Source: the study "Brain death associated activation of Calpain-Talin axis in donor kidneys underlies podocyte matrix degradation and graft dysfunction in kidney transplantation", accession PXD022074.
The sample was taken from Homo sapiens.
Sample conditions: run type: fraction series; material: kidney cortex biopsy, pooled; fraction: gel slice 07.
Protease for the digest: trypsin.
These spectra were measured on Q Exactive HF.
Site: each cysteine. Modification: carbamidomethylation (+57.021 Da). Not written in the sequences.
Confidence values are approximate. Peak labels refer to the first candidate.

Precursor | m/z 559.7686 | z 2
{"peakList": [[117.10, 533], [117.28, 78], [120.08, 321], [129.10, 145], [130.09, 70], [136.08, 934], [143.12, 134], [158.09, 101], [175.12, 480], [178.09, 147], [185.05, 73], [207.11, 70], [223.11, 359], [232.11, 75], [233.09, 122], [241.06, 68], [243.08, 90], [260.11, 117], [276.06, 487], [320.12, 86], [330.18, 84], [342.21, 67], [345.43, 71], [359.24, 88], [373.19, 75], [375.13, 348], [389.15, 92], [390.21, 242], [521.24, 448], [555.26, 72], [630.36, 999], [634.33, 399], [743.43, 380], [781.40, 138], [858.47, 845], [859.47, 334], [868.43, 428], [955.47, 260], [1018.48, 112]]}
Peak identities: 175.12 is y1; 390.21 is y4; 521.24 is y5; 634.33 is y6; 781.40 is y7; 868.43 is y8; 955.47 is y9; 158.09 is y1-NH3; 373.19 is y4-NH3; 233.09 is b2-H2O; 320.12 is b3-H2O; 223.11 is a2; 120.08 is Imm-F; 136.08 is Imm-Y
Shortlist:
  YSSFLMGASR (99%)
Mods: none; Theoretical neutral mass: 1117.5226 Da; Precursor error: +0.0 ppm; Cleavages seen: 7 of 9; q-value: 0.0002; Source protein: Sodium-dependent phosphate transport protein 4 (SLC17A3, O00476); Residues the ladder does not order: G7-S9
Looks chimeric with: VCDIAAELAR/2 at m/z 559.29, with 260.11 is b2; 359.24 is y3; 375.13 is b3; 630.36 is y6; 743.43 is y7